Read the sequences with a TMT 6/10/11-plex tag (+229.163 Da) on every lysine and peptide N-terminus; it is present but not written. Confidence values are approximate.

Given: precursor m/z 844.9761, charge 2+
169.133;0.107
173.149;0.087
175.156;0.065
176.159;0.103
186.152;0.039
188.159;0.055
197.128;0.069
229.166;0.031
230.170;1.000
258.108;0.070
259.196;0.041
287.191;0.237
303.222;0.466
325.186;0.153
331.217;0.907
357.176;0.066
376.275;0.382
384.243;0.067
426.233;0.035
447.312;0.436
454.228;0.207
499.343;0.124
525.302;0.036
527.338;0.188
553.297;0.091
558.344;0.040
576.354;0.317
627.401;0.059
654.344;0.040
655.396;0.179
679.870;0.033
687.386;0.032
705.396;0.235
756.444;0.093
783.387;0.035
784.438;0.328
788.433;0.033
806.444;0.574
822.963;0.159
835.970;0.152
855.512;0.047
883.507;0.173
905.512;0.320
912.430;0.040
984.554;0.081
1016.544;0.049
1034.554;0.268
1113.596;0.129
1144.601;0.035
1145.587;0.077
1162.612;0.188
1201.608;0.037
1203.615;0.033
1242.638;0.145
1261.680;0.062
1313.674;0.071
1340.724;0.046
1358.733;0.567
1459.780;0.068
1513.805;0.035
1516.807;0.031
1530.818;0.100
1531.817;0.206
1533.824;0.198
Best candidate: TPVQEVTEEAK
Confidence in the match: 0.99
Calculated mass: 1687.9398 Da; Precursor error: -1.3 ppm; Share of listed intensity explained: 83%; Backbone bonds with an ion: 10 of 10; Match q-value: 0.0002; Order not shown by the fragments: none
Annotation:
- y1, 376.275
- y2, 447.312
- y3, 576.354
- y4, 705.396
- y5, 806.444
- y6, 905.512
- y7, 1034.554
- y8, 1162.612
- y9, 1261.680
- y10, 1358.733
- y10(2+), 679.870
- b1, 331.217
- b3, 527.338
- b4, 655.396
- b5, 784.438
- b6, 883.507
- b7, 984.554
- b8, 1113.596
- b9, 1242.638
- b10, 1313.674
- y3-H2O, 558.344
- y4-H2O, 687.386
- y5-H2O, 788.433
- y7-H2O, 1016.544
- y8-H2O, 1144.601
- y8-NH3, 1145.587
- y10-H2O, 1340.724
- a1, 303.222
- a3, 499.343
- a4, 627.401
- a5, 756.444
- a6, 855.512
- precursor-H2O(2+), 835.970
- internal-PV-CO, 169.133
- internal-PV, 197.128
- internal-QE, 258.108
- internal-PVQ, 325.186
- internal-VQE, 357.176
- internal-PVQE, 454.228
- internal-PVQEV, 553.297
- internal-PVQEVT, 654.344
- cleaved tag, 230.170

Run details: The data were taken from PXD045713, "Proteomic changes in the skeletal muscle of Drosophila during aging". The material is from Drosophila melanogaster. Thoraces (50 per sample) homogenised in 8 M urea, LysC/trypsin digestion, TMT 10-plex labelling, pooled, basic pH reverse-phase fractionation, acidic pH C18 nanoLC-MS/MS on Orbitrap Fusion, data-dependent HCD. Recorded for this sample: run type: fraction series; strain: w1118; material: thorax (skeletal muscle), male; mixed conditions: age 1 week and 8 weeks; fraction: 2. The protein sample was treated with trypsin for digestion. Instrument and fragmentation method: Orbitrap Fusion, HCD.